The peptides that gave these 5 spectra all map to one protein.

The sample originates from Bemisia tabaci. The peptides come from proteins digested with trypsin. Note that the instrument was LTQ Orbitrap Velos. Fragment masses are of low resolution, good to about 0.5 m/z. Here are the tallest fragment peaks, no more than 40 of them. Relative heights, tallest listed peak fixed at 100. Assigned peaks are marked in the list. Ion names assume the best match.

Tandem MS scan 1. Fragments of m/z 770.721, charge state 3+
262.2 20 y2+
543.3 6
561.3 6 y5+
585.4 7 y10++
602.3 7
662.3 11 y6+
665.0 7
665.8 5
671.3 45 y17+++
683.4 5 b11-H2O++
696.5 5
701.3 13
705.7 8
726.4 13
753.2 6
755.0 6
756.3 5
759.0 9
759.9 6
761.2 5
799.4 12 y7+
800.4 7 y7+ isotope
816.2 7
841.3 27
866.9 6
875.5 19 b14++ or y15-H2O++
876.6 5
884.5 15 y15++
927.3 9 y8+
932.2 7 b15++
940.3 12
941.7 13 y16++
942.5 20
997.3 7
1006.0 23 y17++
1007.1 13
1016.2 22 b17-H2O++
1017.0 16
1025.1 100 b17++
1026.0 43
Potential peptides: {"WLKDNQQIDELQHTIADSR": "99%"}

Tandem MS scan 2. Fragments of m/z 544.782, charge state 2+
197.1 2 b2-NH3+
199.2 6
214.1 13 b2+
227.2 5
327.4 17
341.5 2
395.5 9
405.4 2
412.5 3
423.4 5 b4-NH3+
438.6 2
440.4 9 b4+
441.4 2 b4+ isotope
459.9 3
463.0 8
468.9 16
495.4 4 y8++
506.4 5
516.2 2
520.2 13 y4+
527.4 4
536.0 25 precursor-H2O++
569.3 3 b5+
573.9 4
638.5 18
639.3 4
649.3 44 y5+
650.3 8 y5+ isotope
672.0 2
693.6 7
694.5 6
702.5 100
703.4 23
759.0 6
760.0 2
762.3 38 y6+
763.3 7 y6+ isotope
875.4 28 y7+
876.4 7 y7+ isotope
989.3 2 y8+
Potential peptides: {"VNLLEDTER": "99%"}

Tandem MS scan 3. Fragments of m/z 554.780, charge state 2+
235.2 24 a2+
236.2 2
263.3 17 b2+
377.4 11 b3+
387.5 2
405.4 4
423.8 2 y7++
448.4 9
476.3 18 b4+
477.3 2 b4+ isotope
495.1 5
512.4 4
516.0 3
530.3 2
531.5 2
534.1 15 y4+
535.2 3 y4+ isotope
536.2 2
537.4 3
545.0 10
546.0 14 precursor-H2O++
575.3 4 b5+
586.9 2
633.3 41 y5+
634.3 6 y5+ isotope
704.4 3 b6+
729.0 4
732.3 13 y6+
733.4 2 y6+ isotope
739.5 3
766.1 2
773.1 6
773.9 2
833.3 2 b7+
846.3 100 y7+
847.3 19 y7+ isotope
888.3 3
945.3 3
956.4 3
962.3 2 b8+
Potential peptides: {"YVNVVEEEK": "99%"}

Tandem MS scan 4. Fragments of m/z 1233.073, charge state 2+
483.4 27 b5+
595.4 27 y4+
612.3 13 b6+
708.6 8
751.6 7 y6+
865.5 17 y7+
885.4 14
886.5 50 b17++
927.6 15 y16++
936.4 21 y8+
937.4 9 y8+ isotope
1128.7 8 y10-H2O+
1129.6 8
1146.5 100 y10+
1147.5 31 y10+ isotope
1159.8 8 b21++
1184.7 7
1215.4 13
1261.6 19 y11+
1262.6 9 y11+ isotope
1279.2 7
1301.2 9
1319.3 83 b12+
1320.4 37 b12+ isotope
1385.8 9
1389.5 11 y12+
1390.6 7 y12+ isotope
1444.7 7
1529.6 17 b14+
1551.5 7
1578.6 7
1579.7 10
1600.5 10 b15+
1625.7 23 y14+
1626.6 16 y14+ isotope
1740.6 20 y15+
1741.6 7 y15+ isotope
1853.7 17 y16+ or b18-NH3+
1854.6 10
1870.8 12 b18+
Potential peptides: {"[Gln->pyro-Glu]-QGTNVELDC[Methylthio]SKDPIANGVYVWK": "99%"}

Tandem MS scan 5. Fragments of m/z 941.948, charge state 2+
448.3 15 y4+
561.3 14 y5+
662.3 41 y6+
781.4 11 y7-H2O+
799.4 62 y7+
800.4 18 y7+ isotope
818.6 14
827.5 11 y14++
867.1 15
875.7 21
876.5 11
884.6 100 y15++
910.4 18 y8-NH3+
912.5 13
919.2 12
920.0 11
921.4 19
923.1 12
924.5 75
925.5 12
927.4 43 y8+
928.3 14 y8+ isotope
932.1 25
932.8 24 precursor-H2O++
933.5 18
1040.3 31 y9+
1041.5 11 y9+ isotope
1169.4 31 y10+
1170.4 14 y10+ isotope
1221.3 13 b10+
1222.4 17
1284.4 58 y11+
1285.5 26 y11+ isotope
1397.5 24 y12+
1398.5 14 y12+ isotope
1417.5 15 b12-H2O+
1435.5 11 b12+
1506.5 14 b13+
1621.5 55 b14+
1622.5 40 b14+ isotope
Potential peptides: {"DNQQIDELQHTIADSR": "99%"}

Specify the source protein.
Ig-like domain-containing protein (BEMITA_LOCUS14338, A0A9P0APS0).

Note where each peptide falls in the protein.
WLKDNQQIDELQHTIADSR (58-76), DNQQIDELQHTIADSR (61-76), QGTNVELDCSKDPIANGVYVWK (138-159), YVNVVEEEK (220-228), VNLLEDTER (259-267).

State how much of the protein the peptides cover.
16% (59 of 371 residues).